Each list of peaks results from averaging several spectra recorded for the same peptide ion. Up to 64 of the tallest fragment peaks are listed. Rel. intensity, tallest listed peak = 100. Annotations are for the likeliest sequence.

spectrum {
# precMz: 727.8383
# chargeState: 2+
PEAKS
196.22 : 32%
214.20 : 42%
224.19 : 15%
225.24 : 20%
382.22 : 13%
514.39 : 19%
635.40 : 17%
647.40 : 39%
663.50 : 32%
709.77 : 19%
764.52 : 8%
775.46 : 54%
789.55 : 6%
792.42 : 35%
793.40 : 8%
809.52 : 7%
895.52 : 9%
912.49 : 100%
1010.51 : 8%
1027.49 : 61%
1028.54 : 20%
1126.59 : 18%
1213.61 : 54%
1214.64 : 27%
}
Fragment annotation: 214.20 a2, 224.19 b2-18, 225.24 b2-17, 514.39 y8^2, 775.46 y6, 792.42 b7-17, 793.40 b7-17 13C, 809.52 b7, 895.52 y7-17, 912.49 y7, 1010.51 y8-17, 1027.49 y8, 1028.54 y8 13C, 1126.59 y9, 1213.61 y10, 1214.64 y10 13C
Candidate sequences:
* QLSVDHEPNMER | secure, 99%
PTMs: none
Explained intensity: 75%
Bonds covered: 6 of 11

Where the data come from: Sample origin: Zea mays. Fragmentation was done with HCD. Fragment masses are of low resolution, good to about 0.5 m/z.